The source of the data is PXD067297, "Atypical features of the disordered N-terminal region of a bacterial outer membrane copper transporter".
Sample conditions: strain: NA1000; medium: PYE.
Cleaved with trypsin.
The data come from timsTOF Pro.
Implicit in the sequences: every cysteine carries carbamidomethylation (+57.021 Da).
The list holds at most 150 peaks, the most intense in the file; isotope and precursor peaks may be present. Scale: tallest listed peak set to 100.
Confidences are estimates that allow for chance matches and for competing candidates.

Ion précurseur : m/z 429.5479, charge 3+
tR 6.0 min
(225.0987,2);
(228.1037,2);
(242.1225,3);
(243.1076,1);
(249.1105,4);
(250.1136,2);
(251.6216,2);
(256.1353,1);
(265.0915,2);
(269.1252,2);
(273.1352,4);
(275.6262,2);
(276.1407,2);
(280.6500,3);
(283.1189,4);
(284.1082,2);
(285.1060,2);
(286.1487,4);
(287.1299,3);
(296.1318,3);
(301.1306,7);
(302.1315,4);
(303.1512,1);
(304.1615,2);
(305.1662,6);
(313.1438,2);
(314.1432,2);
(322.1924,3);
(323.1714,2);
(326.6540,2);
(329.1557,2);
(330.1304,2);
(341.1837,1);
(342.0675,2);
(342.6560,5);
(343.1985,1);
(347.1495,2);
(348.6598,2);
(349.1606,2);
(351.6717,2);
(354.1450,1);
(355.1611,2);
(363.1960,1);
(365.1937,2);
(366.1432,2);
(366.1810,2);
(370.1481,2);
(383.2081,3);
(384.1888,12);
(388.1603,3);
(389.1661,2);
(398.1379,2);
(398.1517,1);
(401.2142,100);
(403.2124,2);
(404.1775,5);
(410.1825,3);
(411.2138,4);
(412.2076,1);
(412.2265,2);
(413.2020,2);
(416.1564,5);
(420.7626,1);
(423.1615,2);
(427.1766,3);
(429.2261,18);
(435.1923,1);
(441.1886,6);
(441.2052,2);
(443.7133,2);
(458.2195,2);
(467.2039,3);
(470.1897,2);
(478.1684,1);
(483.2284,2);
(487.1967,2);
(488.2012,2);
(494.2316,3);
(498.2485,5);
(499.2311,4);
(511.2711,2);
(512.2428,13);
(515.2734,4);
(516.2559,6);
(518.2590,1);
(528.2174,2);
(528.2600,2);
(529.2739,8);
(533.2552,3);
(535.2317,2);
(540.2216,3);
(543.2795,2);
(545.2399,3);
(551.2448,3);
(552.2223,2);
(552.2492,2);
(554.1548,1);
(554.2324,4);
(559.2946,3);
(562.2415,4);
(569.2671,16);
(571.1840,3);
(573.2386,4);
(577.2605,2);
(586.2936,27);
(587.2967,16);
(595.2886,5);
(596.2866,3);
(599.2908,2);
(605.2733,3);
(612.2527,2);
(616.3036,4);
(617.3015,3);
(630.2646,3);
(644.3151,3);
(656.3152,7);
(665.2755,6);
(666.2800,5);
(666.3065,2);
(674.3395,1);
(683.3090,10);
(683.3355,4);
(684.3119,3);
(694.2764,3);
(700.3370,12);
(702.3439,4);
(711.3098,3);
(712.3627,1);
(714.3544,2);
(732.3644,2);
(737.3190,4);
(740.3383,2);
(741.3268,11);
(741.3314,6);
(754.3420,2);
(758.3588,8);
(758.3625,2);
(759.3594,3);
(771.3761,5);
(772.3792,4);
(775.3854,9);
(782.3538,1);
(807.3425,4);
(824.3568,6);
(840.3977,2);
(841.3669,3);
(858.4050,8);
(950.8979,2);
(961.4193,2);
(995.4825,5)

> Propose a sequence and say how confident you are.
{"KYHSANGQPER": "99%"}

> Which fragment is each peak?
int. HS at 225.10, int. ANG at 243.11, y(4)-H2O(2+) at 256.14, int. YH-CO at 273.14, y(2)-H2O at 286.15, int. YH at 301.13, y(2) at 304.16, b(6)-NH3(2+) at 342.66, int. QPE at 355.16, int. YHS-H2O at 370.15, y(3)-H2O at 383.21, y(3)-NH3 at 384.19, int. YHS at 388.16, y(3) at 401.21, b(3)-H2O at 411.21, b(8)(2+) at 443.71, b(9)-H2O(2+) at 483.23, b(4)-H2O at 498.25, b(4)-NH3 at 499.23, y(4)-NH3 at 512.24, b(4) at 516.26, y(4) at 529.27, y(5)-NH3 at 569.27, y(5) at 586.29, y(5) 13C at 587.30, y(6)-NH3 at 683.31, y(6)-NH3 13C at 684.31, y(6) at 700.34, b(7)-NH3 at 741.33, y(7)-NH3 at 754.34, b(7) at 758.36, b(7) 13C at 759.36, y(7) at 771.38, y(7) 13C at 772.38, y(8)-H2O at 840.40, y(8) at 858.41

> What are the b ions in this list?
b4, b7 and b8.

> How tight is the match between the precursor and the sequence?
Calculated m/z 429.5461 implies an error of +4.3 ppm.

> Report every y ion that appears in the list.
y2, y3, y4, y5, y6, y7 and y8.